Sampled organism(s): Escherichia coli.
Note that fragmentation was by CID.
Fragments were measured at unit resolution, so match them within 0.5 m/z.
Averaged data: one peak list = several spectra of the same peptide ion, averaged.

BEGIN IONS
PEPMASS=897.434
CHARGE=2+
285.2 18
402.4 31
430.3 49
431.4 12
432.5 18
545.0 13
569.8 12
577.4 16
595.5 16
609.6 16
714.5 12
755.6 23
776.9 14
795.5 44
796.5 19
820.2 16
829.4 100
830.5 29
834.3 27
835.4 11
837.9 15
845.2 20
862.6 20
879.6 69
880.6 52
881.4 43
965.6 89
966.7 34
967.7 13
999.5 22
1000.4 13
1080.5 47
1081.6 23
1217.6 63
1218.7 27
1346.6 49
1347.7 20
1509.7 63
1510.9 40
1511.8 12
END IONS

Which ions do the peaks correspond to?
432.5: y4 | 595.5: y5 +Y | 795.5: y7 +SL | 965.6: y9 +GI | 1080.5: y10 +D | 1217.6: y11 +H | 609.6: y11++ | 1346.6: y12 +E | 1509.7: y13 +Y | 755.6: y13++ | 285.2: b2 +HF | 714.5: b5 +YEH | 829.4: b6 +D | 999.5: b8 +GI | 820.2: y14-H2O++ | 430.3: b3-H2O | 577.4: y5-H2O or b4 | 431.4: b3-H2O isotope | 796.5: y7 isotope | 830.5: b6 isotope | 966.7: y9 isotope | 1000.4: b8 isotope | 1081.6: y10 isotope | 1218.7: y11 isotope | 1347.7: y12 isotope

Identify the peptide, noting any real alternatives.
HFYEHDGISLYSIGR (firm, 99%)

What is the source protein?
Penicillin-binding protein 1B (mrcB, P02919), residues 236 to 250.

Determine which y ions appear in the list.
y4, y5, y7, y9, y10, y11, y12 and y13.

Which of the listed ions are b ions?
b2, b5, b6 and b8.